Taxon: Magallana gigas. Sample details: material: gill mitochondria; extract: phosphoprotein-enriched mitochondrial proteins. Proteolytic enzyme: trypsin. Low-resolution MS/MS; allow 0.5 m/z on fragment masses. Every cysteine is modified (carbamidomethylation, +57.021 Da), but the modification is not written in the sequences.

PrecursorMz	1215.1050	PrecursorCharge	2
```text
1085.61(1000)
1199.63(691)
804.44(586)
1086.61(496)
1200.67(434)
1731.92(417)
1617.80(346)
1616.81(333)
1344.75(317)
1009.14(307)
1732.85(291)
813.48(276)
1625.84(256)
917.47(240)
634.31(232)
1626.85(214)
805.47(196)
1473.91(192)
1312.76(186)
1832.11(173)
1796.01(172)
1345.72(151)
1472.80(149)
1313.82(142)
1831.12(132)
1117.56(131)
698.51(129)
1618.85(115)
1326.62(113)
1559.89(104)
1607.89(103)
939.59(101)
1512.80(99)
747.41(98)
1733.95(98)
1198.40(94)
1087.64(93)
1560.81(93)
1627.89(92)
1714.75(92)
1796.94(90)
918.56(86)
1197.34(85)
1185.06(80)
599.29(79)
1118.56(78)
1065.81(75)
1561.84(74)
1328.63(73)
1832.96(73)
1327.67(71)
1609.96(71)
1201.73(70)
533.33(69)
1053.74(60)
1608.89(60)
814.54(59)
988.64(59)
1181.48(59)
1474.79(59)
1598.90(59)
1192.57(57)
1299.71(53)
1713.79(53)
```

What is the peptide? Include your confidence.
#1 IGEIWVDGSCINPALGLTEEQK | almost certain, 99%

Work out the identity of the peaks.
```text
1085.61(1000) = y10
1199.63(691) = y11
804.44(586) = y7
1086.61(496) = y10 13C
1200.67(434) = y11 13C
1731.92(417) = y16
1617.80(346) = y15 13C
1616.81(333) = y15
1344.75(317) = b12
1009.14(307) = y18(2+)
1732.85(291) = y16 13C
813.48(276) = b7
1625.84(256) = b15
917.47(240) = y8
634.31(232) = y5
1626.85(214) = b15 13C
805.47(196) = y7 13C
1473.91(192) = unknown
1312.76(186) = y12
1832.11(173) = y17 13C
1796.01(172) = b17
1345.72(151) = b12 13C
1472.80(149) = y13
1313.82(142) = y12 13C
1831.12(132) = y17
1117.56(131) = b10
698.51(129) = b6
1618.85(115) = unknown
1326.62(113) = b12-H2O
1559.89(104) = y14
1607.89(103) = b15-H2O
939.59(101) = b9-H2O
1512.80(99) = b14
747.41(98) = y6
1733.95(98) = unknown
1198.40(94) = unknown
1087.64(93) = unknown
1560.81(93) = y14 13C
1627.89(92) = unknown
1714.75(92) = y16-NH3
1796.94(90) = b17 13C
918.56(86) = y8 13C
1197.34(85) = unknown
1185.06(80) = unknown
599.29(79) = b5
1118.56(78) = b10 13C
1065.81(75) = y19(2+)
1561.84(74) = unknown
1328.63(73) = unknown
1832.96(73) = unknown
1327.67(71) = unknown
1609.96(71) = unknown
1201.73(70) = unknown
533.33(69) = y4
1053.74(60) = unknown
1608.89(60) = unknown
814.54(59) = b7 13C
988.64(59) = y9
1181.48(59) = unknown
1474.79(59) = unknown
1598.90(59) = y15-H2O
1192.57(57) = unknown
1299.71(53) = unknown
1713.79(53) = y16-H2O
```

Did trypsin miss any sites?
Zero.

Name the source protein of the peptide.
Isobutyryl-CoA dehydrogenase, mitochondrial (CGI_10023025, K1QN07), residues 29 to 50; number of other genes with the same peptide: 1.

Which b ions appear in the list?
b5, b6, b7, b10, b12, b14, b15 and b17.